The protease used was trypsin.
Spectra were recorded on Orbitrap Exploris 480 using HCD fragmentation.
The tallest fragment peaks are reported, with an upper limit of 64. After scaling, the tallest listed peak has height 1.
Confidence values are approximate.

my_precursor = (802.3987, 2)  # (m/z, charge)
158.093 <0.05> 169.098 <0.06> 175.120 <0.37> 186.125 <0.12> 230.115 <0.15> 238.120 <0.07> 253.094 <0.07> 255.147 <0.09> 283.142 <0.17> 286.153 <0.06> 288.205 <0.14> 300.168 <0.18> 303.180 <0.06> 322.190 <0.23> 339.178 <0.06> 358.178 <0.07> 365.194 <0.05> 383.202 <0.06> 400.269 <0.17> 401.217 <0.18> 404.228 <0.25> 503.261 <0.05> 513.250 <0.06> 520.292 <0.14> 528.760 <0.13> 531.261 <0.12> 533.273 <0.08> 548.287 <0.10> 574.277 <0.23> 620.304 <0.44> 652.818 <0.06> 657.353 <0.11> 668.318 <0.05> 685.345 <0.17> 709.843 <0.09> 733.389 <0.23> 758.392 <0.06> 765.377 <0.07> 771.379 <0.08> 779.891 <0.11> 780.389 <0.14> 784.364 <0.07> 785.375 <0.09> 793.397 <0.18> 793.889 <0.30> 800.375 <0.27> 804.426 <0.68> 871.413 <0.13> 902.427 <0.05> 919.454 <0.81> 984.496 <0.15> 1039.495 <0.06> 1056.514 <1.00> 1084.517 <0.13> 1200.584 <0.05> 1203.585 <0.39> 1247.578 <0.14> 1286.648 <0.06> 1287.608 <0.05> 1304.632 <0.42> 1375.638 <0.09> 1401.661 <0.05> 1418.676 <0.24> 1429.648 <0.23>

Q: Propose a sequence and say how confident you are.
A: [Carbamidomethyl]-KNTFHDAISETQR
Certainty: probable, 85%
Lower-ranked matches: K[Carbamidomethyl]NTFHDAISETQR [outside chance, 5%]

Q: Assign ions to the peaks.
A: 158.09 -> y1-17; 175.12 -> y1; 186.13 -> b1; 230.12 -> internal TQ; 253.09 -> internal HD; 283.14 -> b2-17; 286.15 -> y2-17; 300.17 -> b2; 303.18 -> y2; 383.20 -> b3-18; 401.22 -> b3; 404.23 -> y3; 520.29 -> a4; 528.76 -> y9(2+); 531.26 -> b4-17; 533.27 -> y4; 548.29 -> b4; 620.30 -> y5; 652.82 -> y11(2+); 657.35 -> a5; 668.32 -> b5-17; 685.35 -> b5; 709.84 -> y12(2+); 733.39 -> y6; 793.40 -> precursor-18(2+); 793.89 -> precursor-17(2+); 800.38 -> b6; 804.43 -> y7; 871.41 -> b7; 902.43 -> y8-17; 919.45 -> y8; 984.50 -> b8; 1039.50 -> y9-17; 1056.51 -> y9; 1203.59 -> y10; 1287.61 -> y11-17; 1304.63 -> y11; 1401.66 -> y12-17; 1418.68 -> y12